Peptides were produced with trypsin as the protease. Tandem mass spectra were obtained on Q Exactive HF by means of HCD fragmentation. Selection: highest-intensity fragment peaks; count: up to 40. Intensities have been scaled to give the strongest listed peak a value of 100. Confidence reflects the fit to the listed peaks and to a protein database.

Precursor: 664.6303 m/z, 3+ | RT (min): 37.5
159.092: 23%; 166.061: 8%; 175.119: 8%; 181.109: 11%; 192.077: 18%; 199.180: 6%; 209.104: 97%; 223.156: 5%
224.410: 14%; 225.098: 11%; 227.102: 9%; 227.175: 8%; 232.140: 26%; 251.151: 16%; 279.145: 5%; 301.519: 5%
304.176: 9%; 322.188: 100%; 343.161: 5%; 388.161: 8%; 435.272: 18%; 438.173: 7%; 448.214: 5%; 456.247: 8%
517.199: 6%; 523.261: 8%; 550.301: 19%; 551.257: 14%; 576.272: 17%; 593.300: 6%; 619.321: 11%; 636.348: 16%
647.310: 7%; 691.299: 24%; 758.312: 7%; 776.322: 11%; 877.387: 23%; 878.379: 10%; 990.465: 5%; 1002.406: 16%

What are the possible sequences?
SHYETTGPELWDQTDGR (confidence 99%)

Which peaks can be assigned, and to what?
175.119 is y1, 232.140 is y2, 448.214 is y4, 576.272 is y5, 691.299 is y6, 877.387 is y7, 990.465 is y8, 225.098 is b2, 388.161 is b3, 517.199 is b4, 776.322 is b7, 1002.406 is b9, 551.257 is y9-H2O 2+, 758.312 is b7-H2O, 159.092 is imm(W)